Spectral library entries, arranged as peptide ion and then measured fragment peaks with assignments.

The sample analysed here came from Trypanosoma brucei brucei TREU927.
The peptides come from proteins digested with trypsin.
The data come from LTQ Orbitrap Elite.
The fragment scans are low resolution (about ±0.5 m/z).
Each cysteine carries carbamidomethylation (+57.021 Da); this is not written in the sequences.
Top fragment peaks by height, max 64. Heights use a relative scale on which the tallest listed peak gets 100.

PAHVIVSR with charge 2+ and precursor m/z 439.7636
141.15 3 a2
169.12 5 b2
175.14 7 y1
185.14 16
209.14 4
213.05 18
214.12 9
237.14 6
262.14 4 y2
284.22 4
297.85 3
306.17 24 b3
307.14 5
329.08 3
333.78 4
336.15 6
337.42 5
355.76 100 y6^2
361.15 8 y3
375.20 6
379.22 4
381.92 6
387.48 12
390.44 3
391.44 20 y7^2
396.35 47
405.22 15 b4
408.46 4
417.01 7
417.96 5
421.52 24
422.29 18
423.43 5
427.42 12
429.59 8
430.56 69 precursor-18^2
431.38 81
446.23 6
454.61 4
460.76 5
474.28 39 y4
475.39 8 y4 iso1
493.59 5
494.98 3
503.38 10
518.42 7 b5
520.56 4
523.49 4
542.43 15
548.87 5
550.50 3
572.49 6
573.36 39 y5
574.39 8 y5 iso1
581.05 8
581.95 3
595.23 8
617.37 4 b6
665.27 15
666.27 40
667.27 9
704.25 3
710.49 8 y6
779.38 5
Estimated probability: 0.99